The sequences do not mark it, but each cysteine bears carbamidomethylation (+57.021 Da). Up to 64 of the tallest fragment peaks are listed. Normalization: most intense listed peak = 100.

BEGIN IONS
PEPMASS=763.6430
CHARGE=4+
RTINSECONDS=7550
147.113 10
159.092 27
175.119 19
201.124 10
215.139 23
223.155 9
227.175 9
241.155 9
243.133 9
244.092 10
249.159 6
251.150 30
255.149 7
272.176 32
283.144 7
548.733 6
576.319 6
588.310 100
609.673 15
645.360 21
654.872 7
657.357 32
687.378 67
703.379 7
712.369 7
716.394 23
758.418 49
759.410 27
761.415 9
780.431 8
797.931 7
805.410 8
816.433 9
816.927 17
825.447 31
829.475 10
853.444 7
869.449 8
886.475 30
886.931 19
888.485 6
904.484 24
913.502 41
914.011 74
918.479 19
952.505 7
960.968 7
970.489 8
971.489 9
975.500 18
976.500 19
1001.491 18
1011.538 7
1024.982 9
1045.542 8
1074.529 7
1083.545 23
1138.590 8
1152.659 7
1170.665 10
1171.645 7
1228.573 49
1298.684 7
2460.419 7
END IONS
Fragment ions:
ion	m/z
y(1) +R	175.119
y(5)	588.310
y(6) +V	687.378
y(7) +A	758.418
y(8) +Q	886.475
y(9) +D	1001.491
b(2) +EI	243.133
b(10)	1170.665
b(13)++ +HVD	761.415
b(15)++ +AG	825.447
b(16)++ +W	918.479
b(17)++ +N	975.500
b(19)++ +TD	1083.545
y(8)-NH3	869.449
b(10)-H2O	1152.659
b(11)-H2O++	645.360
b(15)-H2O++	816.433
b(15)-NH3++	816.927
b(19)-H2O++	1074.529
a(2)	215.139
int. LL	227.175
int. DQ	244.092
W immonium	159.092
Interpretation: EIMGLRPLLFHVDAGWNTDQAVGNIER, fairly confident
Modifications: none
Calculated monoisotopic mass: 3050.5396 Da
Mass error: +1.1 ppm
Protein: LPS biosynthesis protein WbpG (wbpG, Q6MME4)
Residues: 104-130
Taxon: Bdellovibrio bacteriovorus
Precursor neutral mass: 3050.543 Da

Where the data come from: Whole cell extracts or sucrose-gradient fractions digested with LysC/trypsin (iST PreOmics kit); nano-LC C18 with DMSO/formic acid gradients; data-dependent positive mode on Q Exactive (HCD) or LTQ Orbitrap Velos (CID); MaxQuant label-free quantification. Recorded for this sample: organism: Bdellovibrio bacteriovorus; material: cells; extract: whole cell extract; method: Q Exactive, HCD, 120 min gradient. Enzyme used for proteolysis: trypsin. Fragmentation was carried out by HCD.